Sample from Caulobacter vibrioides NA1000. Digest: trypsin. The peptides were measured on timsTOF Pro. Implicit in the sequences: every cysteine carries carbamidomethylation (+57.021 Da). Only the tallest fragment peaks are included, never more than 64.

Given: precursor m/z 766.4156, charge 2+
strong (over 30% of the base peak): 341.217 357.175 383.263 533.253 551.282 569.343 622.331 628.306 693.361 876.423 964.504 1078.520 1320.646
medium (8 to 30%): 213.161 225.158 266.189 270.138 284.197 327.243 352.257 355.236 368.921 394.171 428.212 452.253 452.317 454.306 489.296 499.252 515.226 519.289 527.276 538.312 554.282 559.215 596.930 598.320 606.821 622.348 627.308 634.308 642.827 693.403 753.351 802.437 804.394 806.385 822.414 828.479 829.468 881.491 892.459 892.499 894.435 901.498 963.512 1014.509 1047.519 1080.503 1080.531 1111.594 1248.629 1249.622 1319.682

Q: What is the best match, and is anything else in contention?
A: VIAGIDAAQAAGM[+15.9949]TVK
Estimated probability: 99%

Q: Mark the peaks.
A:
213.161 → b(2)+
266.189 → b(3)-H2O+
284.197 → b(3)+
341.217 → b(4)+
355.236 → IAGI internal
357.175 → AGID internal
454.306 → b(5)+
551.282 → y(5)+
622.331 → y(6)+
622.348 → b(7)-H2O+
693.361 → y(7)+
693.403 → b(8)-H2O+
804.394 → y(8)-NH3+
892.459 → y(9)+
892.499 → b(10)-H2O+
963.512 → y(10)+
964.504 → b(11)-NH3+
1078.520 → y(11)+
1248.629 → y(13)+
1249.622 → y(13)+ M+1
1319.682 → y(14)+

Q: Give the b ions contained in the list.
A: b2, b3, b4 and b5.

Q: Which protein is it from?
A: GTP 3',8-cyclase (moaA, Q9AC48), residues 163 to 178.

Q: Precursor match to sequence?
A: The calculated value is m/z 766.4111, and the resulting error is +5.9 ppm.

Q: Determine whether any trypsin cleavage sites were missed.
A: Missed sites: 0.